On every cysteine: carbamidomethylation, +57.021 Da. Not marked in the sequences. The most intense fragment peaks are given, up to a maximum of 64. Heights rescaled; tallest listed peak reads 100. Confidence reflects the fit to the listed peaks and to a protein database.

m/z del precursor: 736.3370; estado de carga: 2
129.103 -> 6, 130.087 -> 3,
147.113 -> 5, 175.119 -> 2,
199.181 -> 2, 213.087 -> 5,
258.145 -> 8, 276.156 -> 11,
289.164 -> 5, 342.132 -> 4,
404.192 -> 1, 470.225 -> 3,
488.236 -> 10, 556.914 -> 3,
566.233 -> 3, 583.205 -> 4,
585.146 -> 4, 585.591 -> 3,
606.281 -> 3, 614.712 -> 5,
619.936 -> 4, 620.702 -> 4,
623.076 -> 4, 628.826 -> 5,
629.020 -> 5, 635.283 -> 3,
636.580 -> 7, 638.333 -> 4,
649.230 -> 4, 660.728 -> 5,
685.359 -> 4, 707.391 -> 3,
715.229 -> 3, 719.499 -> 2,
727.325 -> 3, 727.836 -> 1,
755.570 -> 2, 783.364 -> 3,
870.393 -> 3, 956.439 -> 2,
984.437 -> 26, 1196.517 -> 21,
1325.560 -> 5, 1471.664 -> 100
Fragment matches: 147.113 y1 +K; 276.156 y2 +E; 488.236 y4 +PD; 783.364 b7; 870.393 b8 +S; 984.437 b9 +N; 1196.517 b11 +PD; 1325.560 b12 +E; 129.103 y1-H2O; 130.087 y1-NH3; 258.145 y2-H2O; 470.225 y4-H2O; 956.439 a9; 727.325 parent-H2O^2; 1471.664 parent; 342.132 internal PDE
Top candidate: (pyro)-QVREEASSNPDEK (confidence 90%)
Calculated monoisotopic mass: 1470.6587 Da; Precursor error: +0.5 ppm; Share of listed intensity explained: 68%; Bond coverage: 5 of 12; Protein match: 60S ribosomal protein L5, putative (Tb09.244.2730, Q38CY8); Neutral mass: 1470.659 Da; Order taken from the database: Q1-S7, P10-D11

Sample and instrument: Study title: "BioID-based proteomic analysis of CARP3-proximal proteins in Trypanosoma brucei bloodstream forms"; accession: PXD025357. The sample originates from Trypanosoma brucei. Experimental condition: material: cells; time: bloodstream form. The sample was digested using trypsin. The instrument used was Q Exactive. Charge deconvolution was applied to those fragments whose charge was readable.